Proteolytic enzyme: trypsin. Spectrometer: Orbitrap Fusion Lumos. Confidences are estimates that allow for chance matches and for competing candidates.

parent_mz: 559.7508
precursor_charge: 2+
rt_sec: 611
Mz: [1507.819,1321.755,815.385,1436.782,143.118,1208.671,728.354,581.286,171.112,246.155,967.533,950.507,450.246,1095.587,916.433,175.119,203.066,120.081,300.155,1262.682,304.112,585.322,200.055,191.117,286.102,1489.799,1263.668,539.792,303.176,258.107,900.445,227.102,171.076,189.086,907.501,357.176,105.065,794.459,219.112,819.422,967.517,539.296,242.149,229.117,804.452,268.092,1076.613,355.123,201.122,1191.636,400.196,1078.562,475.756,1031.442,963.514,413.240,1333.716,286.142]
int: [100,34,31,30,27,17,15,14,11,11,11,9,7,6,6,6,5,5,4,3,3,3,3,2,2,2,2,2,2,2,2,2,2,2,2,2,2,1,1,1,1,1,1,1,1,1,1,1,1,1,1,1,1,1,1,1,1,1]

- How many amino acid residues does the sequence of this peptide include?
  It contains 9 residues.

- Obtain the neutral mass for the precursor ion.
  1117.487 Da, calculated as (m/z − 1.00728) × 2.

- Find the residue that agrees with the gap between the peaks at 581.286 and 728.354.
  Observed 147.068, residue mass 147.068, matched to phenylalanine (F).

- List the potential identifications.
  SDTSFMFQR
Chance of being right: 0.99

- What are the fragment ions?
  y1 175.119 | y2 303.176 | y3 450.246 | y4 581.286 | y5 728.354 | y6 815.385 | y7 916.433 | b2 203.066 | b3 304.112 | b3-H2O 286.102 | F immonium 120.081

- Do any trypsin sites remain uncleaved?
  The peptide contains none.

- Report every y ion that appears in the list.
  y1, y2, y3, y4, y5, y6 and y7.

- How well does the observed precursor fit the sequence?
  With a calculated m/z of 559.7504, the error comes to +0.7 ppm.